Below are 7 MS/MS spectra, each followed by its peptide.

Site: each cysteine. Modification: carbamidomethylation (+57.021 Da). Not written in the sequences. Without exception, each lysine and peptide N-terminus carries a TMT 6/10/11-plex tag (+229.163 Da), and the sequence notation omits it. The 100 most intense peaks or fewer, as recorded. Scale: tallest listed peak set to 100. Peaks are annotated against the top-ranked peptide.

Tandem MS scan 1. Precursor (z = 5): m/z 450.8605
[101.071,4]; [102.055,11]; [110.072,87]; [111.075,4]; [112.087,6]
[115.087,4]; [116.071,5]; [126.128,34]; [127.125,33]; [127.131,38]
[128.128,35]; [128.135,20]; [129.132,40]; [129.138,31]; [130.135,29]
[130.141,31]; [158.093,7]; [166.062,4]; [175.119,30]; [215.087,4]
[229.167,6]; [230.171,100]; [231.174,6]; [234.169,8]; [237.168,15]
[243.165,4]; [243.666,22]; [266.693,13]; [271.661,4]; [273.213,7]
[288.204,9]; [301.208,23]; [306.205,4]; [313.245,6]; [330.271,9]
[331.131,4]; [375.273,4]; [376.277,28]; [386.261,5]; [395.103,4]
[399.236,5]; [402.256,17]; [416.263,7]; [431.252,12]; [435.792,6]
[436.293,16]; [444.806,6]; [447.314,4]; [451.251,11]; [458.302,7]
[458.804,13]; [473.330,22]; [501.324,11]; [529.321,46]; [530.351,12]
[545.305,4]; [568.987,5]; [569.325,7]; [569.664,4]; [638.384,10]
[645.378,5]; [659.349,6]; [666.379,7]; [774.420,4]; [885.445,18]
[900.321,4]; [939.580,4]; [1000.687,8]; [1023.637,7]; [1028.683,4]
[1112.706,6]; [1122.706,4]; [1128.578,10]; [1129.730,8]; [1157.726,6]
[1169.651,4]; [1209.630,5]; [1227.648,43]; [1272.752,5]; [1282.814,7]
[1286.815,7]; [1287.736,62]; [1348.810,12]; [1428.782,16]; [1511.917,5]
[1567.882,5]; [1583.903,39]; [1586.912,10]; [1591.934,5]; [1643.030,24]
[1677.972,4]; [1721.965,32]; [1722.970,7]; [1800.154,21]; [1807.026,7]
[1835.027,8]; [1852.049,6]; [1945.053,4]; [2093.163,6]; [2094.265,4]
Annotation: 175.119: y1, 288.204: y2, 416.263: y3, 545.305: y4, 659.349: y5, 885.445: y7, 1128.578: y9, 1227.648: y10, 1721.965: y12, 301.208: b1, 529.321: b3, 666.379: b4, 1023.637: b5, 1122.706: b6, 1591.934: b10, 1835.027: b12, 158.093: y1-NH3, 399.236: y3-NH3, 1209.630: y10-H2O, 1567.882: y11-NH3, 1348.810: b8-NH3, 273.213: a1, 402.256: a2, 501.324: a3, 638.384: a4, 1807.026: a12, 101.071: imm(Q), 102.055: imm(E), 110.072: imm(H), 112.087: imm(R-NH3), 230.171: tag ion, 126.128: reporter ion, 127.125: reporter ion, 127.131: reporter ion, 128.128: reporter ion, 128.135: reporter ion, 129.132: reporter ion, 129.138: reporter ion, 130.135: reporter ion, 130.141: reporter ion, 111.075: imm(H) isotope, 231.174: tag ion isotope, 1722.970: y12 isotope
Possible identities: {"AEVHKVSRPENEQLR": "confident, 99%"}

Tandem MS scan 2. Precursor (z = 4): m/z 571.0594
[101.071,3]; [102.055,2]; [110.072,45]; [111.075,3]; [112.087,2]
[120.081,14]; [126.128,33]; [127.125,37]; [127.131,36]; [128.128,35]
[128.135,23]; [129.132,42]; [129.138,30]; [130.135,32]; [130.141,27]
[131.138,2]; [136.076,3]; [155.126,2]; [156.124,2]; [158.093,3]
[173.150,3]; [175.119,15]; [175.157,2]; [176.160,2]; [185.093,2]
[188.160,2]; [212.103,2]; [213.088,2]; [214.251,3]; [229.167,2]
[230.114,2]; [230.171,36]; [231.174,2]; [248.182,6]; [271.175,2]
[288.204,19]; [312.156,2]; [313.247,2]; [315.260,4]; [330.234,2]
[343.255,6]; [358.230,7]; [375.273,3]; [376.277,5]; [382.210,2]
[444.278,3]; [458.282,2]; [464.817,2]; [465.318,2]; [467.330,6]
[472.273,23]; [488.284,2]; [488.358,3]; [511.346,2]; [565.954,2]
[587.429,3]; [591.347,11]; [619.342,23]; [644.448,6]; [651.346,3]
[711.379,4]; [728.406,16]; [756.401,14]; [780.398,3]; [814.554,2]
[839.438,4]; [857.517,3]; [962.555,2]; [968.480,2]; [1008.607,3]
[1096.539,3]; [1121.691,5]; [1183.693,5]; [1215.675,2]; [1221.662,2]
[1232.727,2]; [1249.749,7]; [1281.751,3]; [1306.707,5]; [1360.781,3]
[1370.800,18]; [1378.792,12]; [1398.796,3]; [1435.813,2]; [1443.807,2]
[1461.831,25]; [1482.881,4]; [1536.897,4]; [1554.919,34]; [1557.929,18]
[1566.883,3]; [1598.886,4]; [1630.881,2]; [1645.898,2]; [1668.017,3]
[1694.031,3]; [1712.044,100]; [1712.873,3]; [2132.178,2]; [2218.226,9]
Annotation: 175.119: y1, 288.204: y2, 488.284: y4, 651.346: y5, 1008.607: y6, 1121.691: y7, 1249.749: y8, 1378.792: y9, 358.230: b1, 472.273: b2, 619.342: b3, 756.401: b4, 1630.881: b9, 158.093: y1-NH3, 271.175: y2-NH3, 1232.727: y8-NH3, 1360.781: y9-H2O, 1461.831: y10-CH4SO, 1598.886: y11-CH4SO, 839.438: b5-CH4SO, 968.480: b6-CH4SO, 1096.539: b7-CH4SO, 1566.883: b9-CH4SO, 330.234: a1, 444.278: a2, 591.347: a3, 728.406: a4, 101.071: imm(Q), 102.055: imm(E), 110.072: imm(H), 112.087: imm(R-NH3), 120.081: imm(F), 136.076: imm(Y), 230.171: tag ion, 126.128: reporter ion, 127.125: reporter ion, 127.131: reporter ion, 128.128: reporter ion, 128.135: reporter ion, 129.132: reporter ion, 129.138: reporter ion, 130.135: reporter ion, 130.141: reporter ion, 131.138: reporter ion, 111.075: imm(H) isotope, 231.174: tag ion isotope
Possible identities: {"QNFHM(ox)EQLKYAELR": "confident, 99%"}

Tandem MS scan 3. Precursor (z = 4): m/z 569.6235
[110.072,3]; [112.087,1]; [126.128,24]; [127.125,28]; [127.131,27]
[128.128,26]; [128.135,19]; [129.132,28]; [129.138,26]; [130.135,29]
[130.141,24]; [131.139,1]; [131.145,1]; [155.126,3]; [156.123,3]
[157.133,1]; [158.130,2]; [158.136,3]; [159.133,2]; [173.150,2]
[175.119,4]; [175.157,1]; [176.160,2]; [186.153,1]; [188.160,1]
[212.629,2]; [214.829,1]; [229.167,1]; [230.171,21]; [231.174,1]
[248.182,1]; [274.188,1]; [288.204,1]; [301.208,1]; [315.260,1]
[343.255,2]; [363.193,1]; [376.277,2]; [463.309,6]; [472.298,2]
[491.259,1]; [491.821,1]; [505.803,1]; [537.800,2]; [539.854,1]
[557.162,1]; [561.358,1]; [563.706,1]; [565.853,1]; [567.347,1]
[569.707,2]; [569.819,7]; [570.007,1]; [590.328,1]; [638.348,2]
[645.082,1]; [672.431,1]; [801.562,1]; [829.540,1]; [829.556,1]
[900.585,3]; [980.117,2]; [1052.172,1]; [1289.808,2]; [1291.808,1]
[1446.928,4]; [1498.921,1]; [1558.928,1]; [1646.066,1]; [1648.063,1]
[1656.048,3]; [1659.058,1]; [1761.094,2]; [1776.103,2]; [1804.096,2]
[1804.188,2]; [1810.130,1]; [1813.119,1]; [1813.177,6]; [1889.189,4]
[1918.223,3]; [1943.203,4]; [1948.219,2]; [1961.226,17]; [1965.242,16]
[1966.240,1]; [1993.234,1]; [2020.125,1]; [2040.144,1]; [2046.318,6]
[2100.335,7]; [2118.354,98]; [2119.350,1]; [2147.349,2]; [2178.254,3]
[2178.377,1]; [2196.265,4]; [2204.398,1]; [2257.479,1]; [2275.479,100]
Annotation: 376.277: y1, 463.309: y2, 1446.928: y7, 1804.188: y8, 645.082: y9 3+, 343.255: b1, 472.298: b2, 829.556: b3, 1813.177: b8, 315.260: a1, 801.562: a3, 2275.479: parent, 230.171: tag ion, 126.128: reporter ion, 127.125: reporter ion, 127.131: reporter ion, 128.128: reporter ion, 128.135: reporter ion, 129.132: reporter ion, 129.138: reporter ion, 130.135: reporter ion, 130.141: reporter ion, 131.139: reporter ion, 131.145: reporter ion, 231.174: tag ion isotope
Possible identities: {"LEKPKGKDSK": "probable, 90%"}

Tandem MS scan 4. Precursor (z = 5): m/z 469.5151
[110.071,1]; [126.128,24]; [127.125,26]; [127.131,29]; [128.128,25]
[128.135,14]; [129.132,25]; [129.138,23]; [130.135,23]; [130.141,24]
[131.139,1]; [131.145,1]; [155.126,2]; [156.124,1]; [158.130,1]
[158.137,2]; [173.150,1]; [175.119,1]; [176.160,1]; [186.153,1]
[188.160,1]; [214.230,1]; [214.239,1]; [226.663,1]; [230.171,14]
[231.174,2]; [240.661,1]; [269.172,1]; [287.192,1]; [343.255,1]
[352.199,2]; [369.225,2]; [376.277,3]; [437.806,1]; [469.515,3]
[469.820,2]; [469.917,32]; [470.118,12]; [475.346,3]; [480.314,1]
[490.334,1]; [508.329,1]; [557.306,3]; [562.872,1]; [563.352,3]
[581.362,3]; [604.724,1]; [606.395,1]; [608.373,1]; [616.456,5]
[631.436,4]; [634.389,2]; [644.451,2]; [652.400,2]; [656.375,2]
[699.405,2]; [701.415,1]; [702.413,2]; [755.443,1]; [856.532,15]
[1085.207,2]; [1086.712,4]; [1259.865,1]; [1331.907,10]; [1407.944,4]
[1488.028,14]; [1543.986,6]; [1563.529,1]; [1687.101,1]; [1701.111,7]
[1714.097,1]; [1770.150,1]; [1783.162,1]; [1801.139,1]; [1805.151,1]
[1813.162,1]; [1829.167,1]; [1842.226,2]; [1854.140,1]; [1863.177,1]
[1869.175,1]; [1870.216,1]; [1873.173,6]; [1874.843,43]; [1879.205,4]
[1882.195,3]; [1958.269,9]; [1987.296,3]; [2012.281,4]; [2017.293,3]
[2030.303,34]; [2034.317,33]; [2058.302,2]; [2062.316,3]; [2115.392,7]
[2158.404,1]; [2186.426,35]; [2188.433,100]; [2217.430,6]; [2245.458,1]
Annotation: 376.277: y1, 475.346: y2, 631.436: y4, 1488.028: y8, 287.192: b1, 644.451: b2, 856.532: b4, 1770.150: b9, 616.456: a2, 469.515: parent 5+, 230.171: tag ion, 126.128: reporter ion, 127.125: reporter ion, 127.131: reporter ion, 128.128: reporter ion, 128.135: reporter ion, 129.132: reporter ion, 129.138: reporter ion, 130.135: reporter ion, 130.141: reporter ion, 131.139: reporter ion, 131.145: reporter ion, 231.174: tag ion isotope
Possible identities: {"GKPDAAKKGVVK": "probable, 90%"}

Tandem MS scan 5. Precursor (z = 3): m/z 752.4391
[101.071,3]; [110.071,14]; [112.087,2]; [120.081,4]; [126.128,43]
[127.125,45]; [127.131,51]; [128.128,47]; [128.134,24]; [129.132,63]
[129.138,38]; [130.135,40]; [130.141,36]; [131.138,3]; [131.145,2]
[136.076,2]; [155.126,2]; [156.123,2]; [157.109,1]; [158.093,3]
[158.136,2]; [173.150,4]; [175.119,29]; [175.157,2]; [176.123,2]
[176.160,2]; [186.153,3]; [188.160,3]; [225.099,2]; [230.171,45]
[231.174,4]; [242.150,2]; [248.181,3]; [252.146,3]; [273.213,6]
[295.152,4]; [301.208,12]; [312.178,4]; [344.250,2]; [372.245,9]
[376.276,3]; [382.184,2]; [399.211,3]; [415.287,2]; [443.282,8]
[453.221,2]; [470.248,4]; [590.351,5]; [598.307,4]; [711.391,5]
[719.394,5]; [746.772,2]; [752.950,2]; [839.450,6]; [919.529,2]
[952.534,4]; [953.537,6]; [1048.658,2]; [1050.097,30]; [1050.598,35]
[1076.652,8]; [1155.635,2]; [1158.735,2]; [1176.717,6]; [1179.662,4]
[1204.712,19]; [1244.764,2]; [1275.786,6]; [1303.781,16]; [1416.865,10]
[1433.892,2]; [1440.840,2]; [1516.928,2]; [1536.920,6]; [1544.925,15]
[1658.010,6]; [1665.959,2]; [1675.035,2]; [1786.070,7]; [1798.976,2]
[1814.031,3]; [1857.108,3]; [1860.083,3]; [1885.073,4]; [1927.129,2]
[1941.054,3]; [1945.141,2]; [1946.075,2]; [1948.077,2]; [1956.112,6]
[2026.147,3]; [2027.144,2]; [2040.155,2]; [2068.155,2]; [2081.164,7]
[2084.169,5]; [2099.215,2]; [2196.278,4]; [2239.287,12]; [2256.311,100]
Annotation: 175.119: y1, 312.178: y2, 399.211: y3, 470.248: y4, 598.307: y5, 711.391: y6, 839.450: y7, 952.534: y8, 1179.662: y10, 1536.920: y11, 1665.959: y12, 301.208: b1, 372.245: b2, 443.282: b3, 590.351: b4, 719.394: b5, 1076.652: b6, 1204.712: b7, 1303.781: b8, 1416.865: b9, 1544.925: b10, 1658.010: b11, 1786.070: b12, 1857.108: b13, 157.109: y1-H2O, 158.093: y1-NH3, 295.152: y2-NH3, 382.184: y3-NH3, 453.221: y4-NH3, 273.213: a1, 344.250: a2, 415.287: a3, 1048.658: a6, 1176.717: a7, 1275.786: a8, 1516.928: a10, 746.772: parent-NH3 3+, 225.099: internal SH, 242.150: internal LQ, 101.071: imm(Q), 110.071: imm(H), 112.087: imm(R-NH3), 120.081: imm(F), 230.171: tag ion, 126.128: reporter ion, 127.125: reporter ion, 127.131: reporter ion, 128.128: reporter ion, 128.134: reporter ion, 129.132: reporter ion, 129.138: reporter ion, 130.135: reporter ion, 130.141: reporter ion, 131.138: reporter ion, 131.145: reporter ion, 176.123: y1 isotope, 231.174: tag ion isotope
Possible identities: {"AAAFEKQVLQLQASHR": "confident, 99%"}

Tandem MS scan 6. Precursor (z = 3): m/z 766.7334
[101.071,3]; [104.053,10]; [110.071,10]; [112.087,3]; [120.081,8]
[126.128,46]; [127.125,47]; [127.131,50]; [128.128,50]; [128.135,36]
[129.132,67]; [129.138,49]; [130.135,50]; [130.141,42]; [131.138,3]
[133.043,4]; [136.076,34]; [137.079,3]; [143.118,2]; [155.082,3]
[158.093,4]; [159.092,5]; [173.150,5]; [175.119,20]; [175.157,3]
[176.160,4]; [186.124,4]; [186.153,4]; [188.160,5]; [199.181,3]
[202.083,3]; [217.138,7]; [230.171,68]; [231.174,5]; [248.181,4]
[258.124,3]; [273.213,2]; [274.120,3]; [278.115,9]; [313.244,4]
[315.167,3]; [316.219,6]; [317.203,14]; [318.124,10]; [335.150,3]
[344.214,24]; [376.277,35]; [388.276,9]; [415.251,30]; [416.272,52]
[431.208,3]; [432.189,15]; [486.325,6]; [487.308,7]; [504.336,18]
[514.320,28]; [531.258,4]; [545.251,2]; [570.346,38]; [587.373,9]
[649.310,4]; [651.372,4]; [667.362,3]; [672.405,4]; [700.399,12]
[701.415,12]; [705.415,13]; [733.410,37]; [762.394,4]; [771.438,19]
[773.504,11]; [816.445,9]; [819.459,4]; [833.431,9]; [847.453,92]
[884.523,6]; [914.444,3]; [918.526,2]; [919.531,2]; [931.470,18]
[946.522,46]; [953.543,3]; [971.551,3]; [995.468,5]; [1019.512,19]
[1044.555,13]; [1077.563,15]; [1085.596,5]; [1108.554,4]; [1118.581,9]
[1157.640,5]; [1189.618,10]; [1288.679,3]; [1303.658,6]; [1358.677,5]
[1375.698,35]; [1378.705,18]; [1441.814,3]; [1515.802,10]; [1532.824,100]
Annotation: 376.277: y1, 504.336: y2, 651.372: y3, 995.468: y6, 1108.554: y7, 317.203: b1, 416.272: b2, 570.346: b4, 733.410: b5, 847.453: b6, 946.522: b7, 1077.563: b8, 486.325: y2-H2O, 487.308: y2-NH3, 587.373: y3-CH4SO, 701.415: y4-CH4SO, 816.445: y5-CH4SO, 931.470: y6-CH4SO, 1044.555: y7-CH4SO, 1157.640: y8-CH4SO, 1288.679: y9-CH4SO, 388.276: a2, 705.415: a5, 819.459: a6, 918.526: a7, 432.189: internal PGYN, 531.258: internal PGYNV, 101.071: imm(Q), 104.053: imm(M), 136.076: imm(Y), 230.171: tag ion, 126.128: reporter ion, 127.125: reporter ion, 127.131: reporter ion, 128.128: reporter ion, 128.135: reporter ion, 129.132: reporter ion, 129.138: reporter ion, 130.135: reporter ion, 130.141: reporter ion, 131.138: reporter ion, 137.079: imm(Y) isotope, 231.174: tag ion isotope, 919.531: a7 isotope
Possible identities: {"SVPGYNVMILDDNM(ox)QK": "confident, 99%"}

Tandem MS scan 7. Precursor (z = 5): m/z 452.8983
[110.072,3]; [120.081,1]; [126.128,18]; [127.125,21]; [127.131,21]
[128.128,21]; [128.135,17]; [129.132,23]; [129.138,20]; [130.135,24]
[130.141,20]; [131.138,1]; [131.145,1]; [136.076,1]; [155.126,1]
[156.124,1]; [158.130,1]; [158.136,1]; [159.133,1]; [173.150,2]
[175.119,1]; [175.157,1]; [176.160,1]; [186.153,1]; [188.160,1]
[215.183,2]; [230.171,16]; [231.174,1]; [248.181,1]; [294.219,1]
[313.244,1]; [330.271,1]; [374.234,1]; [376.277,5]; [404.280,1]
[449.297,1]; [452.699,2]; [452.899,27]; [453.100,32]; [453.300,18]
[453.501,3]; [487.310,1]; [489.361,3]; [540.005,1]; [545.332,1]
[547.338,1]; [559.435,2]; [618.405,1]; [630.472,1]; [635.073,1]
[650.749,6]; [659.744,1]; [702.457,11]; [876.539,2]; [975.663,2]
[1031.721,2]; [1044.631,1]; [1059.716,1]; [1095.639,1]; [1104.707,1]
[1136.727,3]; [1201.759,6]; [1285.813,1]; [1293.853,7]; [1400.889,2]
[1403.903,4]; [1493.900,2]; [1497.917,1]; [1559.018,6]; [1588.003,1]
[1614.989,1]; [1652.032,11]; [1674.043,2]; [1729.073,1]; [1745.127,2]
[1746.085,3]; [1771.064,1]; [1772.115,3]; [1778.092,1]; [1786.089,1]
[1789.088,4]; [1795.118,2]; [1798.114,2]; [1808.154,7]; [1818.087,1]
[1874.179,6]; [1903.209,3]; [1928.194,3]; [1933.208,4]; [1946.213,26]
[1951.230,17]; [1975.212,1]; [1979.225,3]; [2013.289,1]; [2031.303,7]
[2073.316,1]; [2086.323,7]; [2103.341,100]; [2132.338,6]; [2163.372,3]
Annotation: 376.277: y1, 489.361: y2, 618.405: y3, 975.663: y4, 1104.707: y5, 1201.759: y6, 1559.018: y7, 1674.043: y8, 294.219: b1 2+, 702.457: b2, 1059.716: b3, 1285.813: b5, 1772.115: b7, 559.435: a1, 1031.721: a3, 449.297: parent-H2O 5+, 452.899: parent 5+, 230.171: tag ion, 126.128: reporter ion, 127.125: reporter ion, 127.131: reporter ion, 128.128: reporter ion, 128.135: reporter ion, 129.132: reporter ion, 129.138: reporter ion, 130.135: reporter ion, 130.141: reporter ion, 131.138: reporter ion, 131.145: reporter ion, 231.174: tag ion isotope, 453.100: parent 5+ isotope, 453.300: parent 5+ 2nd isotope, 453.501: parent 5+ 3rd isotope
Possible identities: {"KDKPEKELK": "probable, 90%"}

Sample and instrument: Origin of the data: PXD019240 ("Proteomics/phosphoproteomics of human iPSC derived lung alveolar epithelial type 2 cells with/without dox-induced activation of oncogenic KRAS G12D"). organism=Homo sapiens. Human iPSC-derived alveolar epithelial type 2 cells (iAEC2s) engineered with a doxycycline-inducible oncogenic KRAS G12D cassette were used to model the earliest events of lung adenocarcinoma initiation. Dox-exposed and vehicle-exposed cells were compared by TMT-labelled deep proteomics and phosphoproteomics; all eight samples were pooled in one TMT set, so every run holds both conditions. Enzymatic digestion was performed using trypsin. Acquisition was done on Q Exactive HF-X. Peaks come from MaxQuant's processed lists, in which most multiply charged fragments are given as 1+.